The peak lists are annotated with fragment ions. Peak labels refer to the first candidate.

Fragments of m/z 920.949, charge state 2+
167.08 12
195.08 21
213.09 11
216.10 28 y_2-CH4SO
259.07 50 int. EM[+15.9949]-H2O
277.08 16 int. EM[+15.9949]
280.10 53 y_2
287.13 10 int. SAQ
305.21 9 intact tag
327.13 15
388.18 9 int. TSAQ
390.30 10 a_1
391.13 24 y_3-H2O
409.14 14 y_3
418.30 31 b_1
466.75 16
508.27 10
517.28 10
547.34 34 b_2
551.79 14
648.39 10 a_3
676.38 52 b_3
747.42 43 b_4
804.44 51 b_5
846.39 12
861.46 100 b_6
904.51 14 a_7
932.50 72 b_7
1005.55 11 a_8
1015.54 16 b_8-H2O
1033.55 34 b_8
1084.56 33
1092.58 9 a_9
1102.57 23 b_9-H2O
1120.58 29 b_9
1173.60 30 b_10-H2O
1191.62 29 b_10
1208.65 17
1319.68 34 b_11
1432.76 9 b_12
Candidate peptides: {"[+304.2071]-LEEAGGATSAQIEM[+15.9949]N": "confident, 99%"}
Monoisotopic mass: 1839.8845 Da | Explained intensity: 84% | Cleavages seen: 13 of 14 | Observed mass: 1839.883 Da | Order not shown by the fragments: M14-N15

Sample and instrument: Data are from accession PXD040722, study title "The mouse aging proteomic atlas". Origin (species): Mus musculus. Sample conditions: strain: C57BL/6J; genotype: wild type; mixed in run: ages 6, 15, 24 and 30 months. The proteins underwent trypsin digestion. The spectra were recorded on Orbitrap Fusion Lumos.